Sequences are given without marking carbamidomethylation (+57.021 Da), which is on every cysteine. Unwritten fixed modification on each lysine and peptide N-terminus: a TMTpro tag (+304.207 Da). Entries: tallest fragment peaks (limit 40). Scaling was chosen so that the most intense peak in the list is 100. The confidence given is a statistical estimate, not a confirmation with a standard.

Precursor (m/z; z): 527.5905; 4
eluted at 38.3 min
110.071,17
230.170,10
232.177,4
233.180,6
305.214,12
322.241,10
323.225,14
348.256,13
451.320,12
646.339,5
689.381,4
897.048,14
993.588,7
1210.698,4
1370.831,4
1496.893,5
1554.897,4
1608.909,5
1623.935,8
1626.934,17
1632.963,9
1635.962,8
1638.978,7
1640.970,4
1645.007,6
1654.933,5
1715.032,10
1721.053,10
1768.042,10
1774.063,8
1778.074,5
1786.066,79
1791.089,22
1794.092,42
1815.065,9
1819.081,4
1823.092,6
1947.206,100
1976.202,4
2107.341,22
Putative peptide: KMENLKK - 90%
Precursor error: -0.6 ppm; Share of listed intensity explained: 9%; Backbone bonds with an ion: 2 of 6; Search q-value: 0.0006; Organism: Rattus norvegicus; Order taken from the database: M2-K6
Annotated peaks:
110.071,17 [none]
230.170,10 [none]
232.177,4 [none]
233.180,6 [none]
305.214,12 [intact tag]
322.241,10 [none]
323.225,14 [none]
348.256,13 [none]
451.320,12 [y1]
646.339,5 [none]
689.381,4 [none]
897.048,14 [none]
993.588,7 [none]
1210.698,4 [none]
1370.831,4 [y6]
1496.893,5 [none]
1554.897,4 [none]
1608.909,5 [none]
1623.935,8 [none]
1626.934,17 [none]
1632.963,9 [none]
1635.962,8 [none]
1638.978,7 [none]
1640.970,4 [none]
1645.007,6 [none]
1654.933,5 [none]
1715.032,10 [none]
1721.053,10 [none]
1768.042,10 [none]
1774.063,8 [none]
1778.074,5 [none]
1786.066,79 [none]
1791.089,22 [none]
1794.092,42 [none]
1815.065,9 [none]
1819.081,4 [none]
1823.092,6 [none]
1947.206,100 [none]
1976.202,4 [none]
2107.341,22 [p]

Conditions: The sample material stems from Rattus norvegicus. Conditions of this sample: material: hippocampus; time: aged (70 weeks old at start); tmt mix: ethanol gavage and water gavage rats; fraction: 20. The proteins underwent trypsin digestion. These spectra were measured on Q Exactive HF.